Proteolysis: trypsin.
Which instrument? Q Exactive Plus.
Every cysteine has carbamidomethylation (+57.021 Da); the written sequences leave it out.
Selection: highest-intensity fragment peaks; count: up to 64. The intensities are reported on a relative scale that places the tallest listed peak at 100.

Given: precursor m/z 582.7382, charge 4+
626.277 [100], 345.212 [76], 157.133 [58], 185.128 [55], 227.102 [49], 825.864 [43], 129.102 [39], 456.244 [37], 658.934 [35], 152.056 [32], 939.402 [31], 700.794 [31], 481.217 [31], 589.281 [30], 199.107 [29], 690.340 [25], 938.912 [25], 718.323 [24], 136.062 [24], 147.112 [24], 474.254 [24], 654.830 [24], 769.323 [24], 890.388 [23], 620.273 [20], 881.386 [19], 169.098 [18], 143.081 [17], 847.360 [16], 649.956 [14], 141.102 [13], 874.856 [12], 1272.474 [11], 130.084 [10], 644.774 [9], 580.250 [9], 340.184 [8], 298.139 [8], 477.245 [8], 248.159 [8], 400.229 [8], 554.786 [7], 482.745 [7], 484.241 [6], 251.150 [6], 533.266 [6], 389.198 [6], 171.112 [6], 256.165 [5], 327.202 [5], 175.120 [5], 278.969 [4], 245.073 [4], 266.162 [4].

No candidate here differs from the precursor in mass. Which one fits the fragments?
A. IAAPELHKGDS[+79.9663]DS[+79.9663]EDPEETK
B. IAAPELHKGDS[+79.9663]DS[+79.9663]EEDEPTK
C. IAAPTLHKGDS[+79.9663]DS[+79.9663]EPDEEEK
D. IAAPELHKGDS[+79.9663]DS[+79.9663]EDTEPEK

Answer: B (IAAPELHKGDS[+79.9663]DS[+79.9663]EEDEPTK). b and y ions with a match: 6 for A, 9 for B, 3 for C and 5 for D.

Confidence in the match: secure
Peak identities: 147.11 is y1; 248.16 is y2; 345.21 is y3; 474.25 is y4; 589.28 is y5; 718.32 is y6; 847.36 is y7; 185.13 is b2; 256.17 is b3; 129.10 is y1-H2O; 130.08 is y1-NH3; 327.20 is y3-H2O; 456.24 is y4-H2O; 874.86 is y15-H3PO4^2; 157.13 is a2; 298.14 is int. APE; 340.18 is int. PEL; 477.25 is int. PELH